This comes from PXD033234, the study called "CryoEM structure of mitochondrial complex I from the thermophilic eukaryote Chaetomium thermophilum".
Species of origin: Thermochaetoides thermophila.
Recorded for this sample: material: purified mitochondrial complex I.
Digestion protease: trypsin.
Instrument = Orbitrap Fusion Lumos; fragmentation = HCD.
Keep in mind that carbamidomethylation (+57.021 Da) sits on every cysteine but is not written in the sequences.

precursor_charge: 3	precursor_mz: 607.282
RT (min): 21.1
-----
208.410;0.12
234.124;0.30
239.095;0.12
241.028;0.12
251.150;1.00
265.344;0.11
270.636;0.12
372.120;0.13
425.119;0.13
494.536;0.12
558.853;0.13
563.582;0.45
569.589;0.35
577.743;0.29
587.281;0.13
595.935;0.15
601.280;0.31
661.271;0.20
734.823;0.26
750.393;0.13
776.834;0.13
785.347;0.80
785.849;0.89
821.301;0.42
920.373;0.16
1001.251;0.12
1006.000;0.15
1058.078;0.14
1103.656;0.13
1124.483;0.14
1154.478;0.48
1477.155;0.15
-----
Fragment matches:
b2+	251.15
y14+++	569.59
y9++	577.74
parent-H2O+++	601.28
y5+	661.27
y12++	734.82
y13-NH3++	776.83
y13++	785.35
y13++ M+1	785.85
y6+	821.30
y7+	920.37
y9+	1154.48
Possible sequences: {"LHTGEKPHVCPNCDR": 0.90}
Modifications: only the fixed ones | Elemental formula: C74H118N26O24S2 | Calculated monoisotopic mass: 1818.8254 Da | Explained intensity: 63% | Bonds covered: 7 of 14 | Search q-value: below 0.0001 | Source protein: C2H2-type domain-containing protein (CTHT_0009320, G0S0A4) | Position in protein: 239-253